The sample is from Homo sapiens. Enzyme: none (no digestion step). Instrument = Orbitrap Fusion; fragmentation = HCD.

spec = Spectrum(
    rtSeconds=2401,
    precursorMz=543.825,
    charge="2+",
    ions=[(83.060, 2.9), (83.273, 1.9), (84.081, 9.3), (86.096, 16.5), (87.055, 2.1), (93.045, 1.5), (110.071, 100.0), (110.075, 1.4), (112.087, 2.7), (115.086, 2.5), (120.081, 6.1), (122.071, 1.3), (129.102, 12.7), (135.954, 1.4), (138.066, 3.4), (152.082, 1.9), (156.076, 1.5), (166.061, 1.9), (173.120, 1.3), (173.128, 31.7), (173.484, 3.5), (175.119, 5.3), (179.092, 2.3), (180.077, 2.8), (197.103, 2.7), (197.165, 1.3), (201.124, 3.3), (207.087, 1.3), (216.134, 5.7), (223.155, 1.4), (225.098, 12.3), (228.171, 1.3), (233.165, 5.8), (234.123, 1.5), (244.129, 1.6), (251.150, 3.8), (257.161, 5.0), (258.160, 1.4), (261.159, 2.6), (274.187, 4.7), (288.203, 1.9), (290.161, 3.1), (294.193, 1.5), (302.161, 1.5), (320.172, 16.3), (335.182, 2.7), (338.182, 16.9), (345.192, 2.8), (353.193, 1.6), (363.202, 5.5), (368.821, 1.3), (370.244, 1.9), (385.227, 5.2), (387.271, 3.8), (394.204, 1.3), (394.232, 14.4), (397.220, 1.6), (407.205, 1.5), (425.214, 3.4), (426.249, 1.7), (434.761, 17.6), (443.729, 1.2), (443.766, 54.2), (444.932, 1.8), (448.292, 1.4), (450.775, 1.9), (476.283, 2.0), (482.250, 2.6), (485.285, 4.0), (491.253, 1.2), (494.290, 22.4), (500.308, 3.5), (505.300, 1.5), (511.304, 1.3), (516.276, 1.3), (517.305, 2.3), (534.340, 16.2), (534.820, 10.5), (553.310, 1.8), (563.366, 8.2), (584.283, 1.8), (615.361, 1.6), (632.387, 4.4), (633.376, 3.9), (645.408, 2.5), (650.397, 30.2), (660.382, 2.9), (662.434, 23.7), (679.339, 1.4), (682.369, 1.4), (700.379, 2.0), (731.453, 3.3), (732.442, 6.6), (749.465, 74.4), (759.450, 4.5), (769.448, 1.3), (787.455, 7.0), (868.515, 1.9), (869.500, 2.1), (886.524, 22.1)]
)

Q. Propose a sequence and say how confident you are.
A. {"SLHSKFIRV": 0.99}

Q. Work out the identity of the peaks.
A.
y2	274.187
y3	387.271
y4	534.340
y5	662.434
y6	749.465
y7	886.524
y7++	443.766
y8++	500.308
b2	201.124
b3	338.182
b4	425.214
b5	553.310
b6	700.379
b8++	485.285
y2-NH3	257.161
y3-NH3	370.244
y5-NH3	645.408
y6-H2O	731.453
y6-NH3	732.442
y7-H2O	868.515
y7-NH3	869.500
y7-H2O++	434.761
b3-H2O	320.172
b4-H2O	407.205
b6-H2O	682.369
b8-H2O++	476.283
a2	173.128
a4	397.220
p-H2O++	534.820
HS-CO internal	197.103
HS-H2O internal	207.087
SK internal	216.134
LH-CO internal	223.155
HS internal	225.098
FI-CO internal	233.165
LH internal	251.150
FI internal	261.159
HSK-H2O internal	335.182
SKF-H2O internal	345.192
HSK internal	353.193
SKF internal	363.202
K-NH3 immonium	84.081
L/I immonium	86.096
H immonium	110.071
R-NH3 immonium	112.087
F immonium	120.081

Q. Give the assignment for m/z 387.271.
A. The signal at m/z 387.271 corresponds to y3, namely the last 3 residues (IRV), charge 1+.